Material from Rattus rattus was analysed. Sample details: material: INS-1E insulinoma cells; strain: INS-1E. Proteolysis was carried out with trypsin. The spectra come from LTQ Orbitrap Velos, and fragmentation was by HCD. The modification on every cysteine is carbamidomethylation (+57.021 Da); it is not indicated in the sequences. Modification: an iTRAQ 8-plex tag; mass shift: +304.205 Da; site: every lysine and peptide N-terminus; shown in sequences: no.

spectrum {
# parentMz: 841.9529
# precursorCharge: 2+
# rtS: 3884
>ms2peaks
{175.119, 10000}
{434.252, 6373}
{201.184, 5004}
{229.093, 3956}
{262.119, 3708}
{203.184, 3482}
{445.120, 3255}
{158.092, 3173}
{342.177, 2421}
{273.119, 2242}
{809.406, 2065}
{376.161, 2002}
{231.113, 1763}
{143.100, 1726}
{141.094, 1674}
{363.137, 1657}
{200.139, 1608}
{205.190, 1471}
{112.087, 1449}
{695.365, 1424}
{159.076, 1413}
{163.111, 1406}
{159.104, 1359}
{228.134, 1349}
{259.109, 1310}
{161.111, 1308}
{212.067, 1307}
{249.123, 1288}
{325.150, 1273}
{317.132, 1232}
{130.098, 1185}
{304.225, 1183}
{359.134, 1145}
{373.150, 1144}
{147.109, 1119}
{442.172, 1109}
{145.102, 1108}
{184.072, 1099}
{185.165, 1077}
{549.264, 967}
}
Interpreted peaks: 175.119: y1; 549.264: y5; 434.252: b1; 695.365: b3; 809.406: b4; 158.092: y1-NH3; 273.119: y2-NH3; 342.177: int NNL; 376.161: int FNN; 112.087: imm. R-NH3
Likeliest peptide: EFNNLLVTGTDR 90%
Mods: only the fixed ones
Elemental formula: C66[13C]7H119N20[15N]O24
Explained intensity: 38%
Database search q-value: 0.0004
Observed mass: 1681.891 Da
Order not fixed by the main ion series: F2-N3, L5-V7, T8-D11